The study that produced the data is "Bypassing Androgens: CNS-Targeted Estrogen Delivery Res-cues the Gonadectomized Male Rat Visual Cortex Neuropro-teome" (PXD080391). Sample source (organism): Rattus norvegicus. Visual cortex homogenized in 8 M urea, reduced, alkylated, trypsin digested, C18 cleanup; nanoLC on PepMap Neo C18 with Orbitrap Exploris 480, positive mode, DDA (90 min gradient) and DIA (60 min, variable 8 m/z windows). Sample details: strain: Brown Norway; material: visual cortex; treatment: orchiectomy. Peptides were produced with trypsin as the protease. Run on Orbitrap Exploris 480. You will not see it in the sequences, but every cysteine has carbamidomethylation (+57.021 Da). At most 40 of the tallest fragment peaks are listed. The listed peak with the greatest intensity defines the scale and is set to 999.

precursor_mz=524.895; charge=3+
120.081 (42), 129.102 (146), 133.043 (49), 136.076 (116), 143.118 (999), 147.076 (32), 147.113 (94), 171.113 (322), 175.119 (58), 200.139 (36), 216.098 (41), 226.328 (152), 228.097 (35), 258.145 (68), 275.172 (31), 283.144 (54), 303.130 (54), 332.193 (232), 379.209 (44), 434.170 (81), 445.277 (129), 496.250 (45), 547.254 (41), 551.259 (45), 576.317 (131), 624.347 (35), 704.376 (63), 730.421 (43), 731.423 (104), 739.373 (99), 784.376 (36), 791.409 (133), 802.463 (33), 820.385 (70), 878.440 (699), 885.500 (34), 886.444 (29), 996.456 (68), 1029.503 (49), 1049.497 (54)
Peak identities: 143.118 is a2; 171.113 is b2; 434.170 is y7++; 258.145 is b3; 175.119 is y1; 133.043 is immonium C(cam); 120.081 is immonium F
Ranked matches: {"VASSFVDTGDCQMR": "50%", "CQCKPGYQGDGFR": "20%"}
Different peptides fit this precursor.
Observed mass: 1571.663 Da
Probable co-eluting peptide: YFDKASYR [z=2] - 496.250 is y4; 624.347 is y5; 739.373 is y6; 886.444 is y7